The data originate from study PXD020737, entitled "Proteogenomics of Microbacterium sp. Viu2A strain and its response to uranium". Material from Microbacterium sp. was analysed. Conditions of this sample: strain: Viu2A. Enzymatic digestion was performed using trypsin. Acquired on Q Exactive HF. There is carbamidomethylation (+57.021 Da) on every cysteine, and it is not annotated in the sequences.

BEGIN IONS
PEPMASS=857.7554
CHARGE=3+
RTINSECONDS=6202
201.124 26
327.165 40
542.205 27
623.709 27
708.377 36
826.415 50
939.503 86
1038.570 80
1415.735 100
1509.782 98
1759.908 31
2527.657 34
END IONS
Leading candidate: ESLDDFGAVGAPSTWVLSNHDVVR
Probability correct: 0.60
Observed mass: 2570.244 Da
Labelled peaks: int. SL at 201.124 | b5-H2O at 542.205 | y7 at 826.415 | y8 at 939.503 | y9 at 1038.570 | y13 at 1509.782